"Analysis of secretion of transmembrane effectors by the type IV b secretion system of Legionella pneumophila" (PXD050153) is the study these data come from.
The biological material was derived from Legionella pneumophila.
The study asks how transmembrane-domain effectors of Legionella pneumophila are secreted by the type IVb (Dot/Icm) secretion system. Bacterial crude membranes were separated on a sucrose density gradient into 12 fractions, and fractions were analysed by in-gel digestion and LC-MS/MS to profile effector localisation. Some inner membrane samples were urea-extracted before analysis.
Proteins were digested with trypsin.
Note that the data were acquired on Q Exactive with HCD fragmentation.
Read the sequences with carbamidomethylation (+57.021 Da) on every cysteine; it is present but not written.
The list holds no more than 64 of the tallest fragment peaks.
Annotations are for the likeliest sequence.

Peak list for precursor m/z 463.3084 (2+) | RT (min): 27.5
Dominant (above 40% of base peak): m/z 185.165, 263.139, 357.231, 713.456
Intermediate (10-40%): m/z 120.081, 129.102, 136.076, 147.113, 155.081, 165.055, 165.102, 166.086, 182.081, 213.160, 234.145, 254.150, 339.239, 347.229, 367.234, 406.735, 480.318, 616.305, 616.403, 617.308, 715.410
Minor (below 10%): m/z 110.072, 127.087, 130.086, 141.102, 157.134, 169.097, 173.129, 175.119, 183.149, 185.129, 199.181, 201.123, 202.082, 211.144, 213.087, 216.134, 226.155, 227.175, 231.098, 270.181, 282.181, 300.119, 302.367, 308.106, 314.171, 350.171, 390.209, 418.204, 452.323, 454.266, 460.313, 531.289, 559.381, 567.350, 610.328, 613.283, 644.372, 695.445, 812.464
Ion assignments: 127.087 = internal PG-CO | 129.102 = y(1)-H2O | 130.086 = y(1)-NH3 | 147.113 = y(1) | 155.081 = internal PG | 173.129 = internal IS-CO | 183.149 = internal IP-CO | 185.165 = a(2) | 199.181 = internal II-CO | 201.123 = internal IS | 211.144 = internal IP | 213.160 = b(2) | 216.134 = y(2)-H2O | 227.175 = internal II | 234.145 = y(2) | 254.150 = internal PGV | 270.181 = internal GVI | 339.239 = a(4) | 347.229 = y(3) | 357.231 = y(7)++ | 367.234 = b(4) | 460.313 = y(4) | 480.318 = internal PGVII | 559.381 = y(5) | 567.350 = internal PGVIIS | 616.403 = y(6) | 695.445 = y(7)-H2O | 713.456 = y(7)
Interpretation: VIPGVIISK
Certainty: near certain, 99%
Also possible: none
Matched intensity: 56%; Source protein: Uncharacterized protein (C3928_07205, A0A0C9MJM3); Location: 42-50; Species: Legionella pneumophila; Stretches of unproven order: V1-I2